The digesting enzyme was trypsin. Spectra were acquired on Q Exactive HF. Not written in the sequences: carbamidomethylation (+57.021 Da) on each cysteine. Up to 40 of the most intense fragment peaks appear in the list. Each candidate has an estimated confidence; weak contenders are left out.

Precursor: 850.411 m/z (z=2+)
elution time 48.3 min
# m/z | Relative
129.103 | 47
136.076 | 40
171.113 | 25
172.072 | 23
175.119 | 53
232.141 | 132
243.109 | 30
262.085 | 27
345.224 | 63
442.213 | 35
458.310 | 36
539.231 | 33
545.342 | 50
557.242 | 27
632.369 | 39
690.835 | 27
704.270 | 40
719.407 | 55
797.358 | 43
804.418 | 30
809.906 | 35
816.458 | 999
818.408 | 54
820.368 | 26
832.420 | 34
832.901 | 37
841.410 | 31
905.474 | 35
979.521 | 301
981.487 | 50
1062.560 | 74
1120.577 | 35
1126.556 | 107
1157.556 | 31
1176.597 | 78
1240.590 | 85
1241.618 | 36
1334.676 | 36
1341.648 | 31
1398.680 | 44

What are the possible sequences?
LGMGTNM[Oxidation]YPSSSLLGR (confidence 99%)

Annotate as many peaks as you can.
175.119 -> y1; 232.141 -> y2; 345.224 -> y3; 458.310 -> y4; 545.342 -> y5; 632.369 -> y6; 719.407 -> y7; 816.458 -> y8; 979.521 -> y9; 1126.556 -> y10; 1240.590 -> y11; 1341.648 -> y12; 1398.680 -> y13; 171.113 -> b2; 1062.560 -> y10-CH4SO; 1176.597 -> y11-CH4SO; 1334.676 -> y13-CH4SO; 690.835 -> y13-H2O++; 442.213 -> b5-H2O; 557.242 -> b6-NH3; 704.270 -> b7-NH3; 820.368 -> b8-CH4SO; 818.408 -> precursor-CH4SO++; 841.410 -> precursor-H2O++; 262.085 -> internal-NM[Oxidation]; 136.076 -> imm Y

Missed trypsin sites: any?
None present.